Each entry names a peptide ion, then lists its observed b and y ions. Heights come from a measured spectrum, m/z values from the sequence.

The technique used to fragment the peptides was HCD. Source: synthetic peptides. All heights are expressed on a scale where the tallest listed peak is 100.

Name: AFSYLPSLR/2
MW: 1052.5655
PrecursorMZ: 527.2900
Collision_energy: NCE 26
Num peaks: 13
175.119 2 y1
219.113 31 b2
236.648 2 y4 2+
293.190 2 y5 2+
306.145 12 b3
375.235 1 y3
469.208 3 b4
472.288 91 y4
491.771 2 y8 2+
582.292 2 b5
585.372 32 y5
748.435 27 y6
835.467 100 y7

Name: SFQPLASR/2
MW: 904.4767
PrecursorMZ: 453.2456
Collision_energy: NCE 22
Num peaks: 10
223.640 1 y4 2+
235.108 18 b2
262.151 5 y2
272.166 3 y5 2+
333.188 4 y3
336.195 7 y6 2+
363.166 14 b3
446.272 2 y4
543.325 100 y5
671.383 24 y6

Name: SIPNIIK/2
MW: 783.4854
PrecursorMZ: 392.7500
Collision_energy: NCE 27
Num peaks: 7
147.113 4 y1
201.123 17 b2
260.197 4 y2
292.692 30 y5 2+
373.281 5 y3
487.324 6 y4
584.377 100 y5

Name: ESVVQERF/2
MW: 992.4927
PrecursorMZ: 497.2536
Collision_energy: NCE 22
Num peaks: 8
166.086 12 y1
217.082 57 b2
322.187 4 y2
389.216 2 y6 2+
414.714 6 b7 2+
415.219 3 b4
777.425 100 y6
828.421 8 b7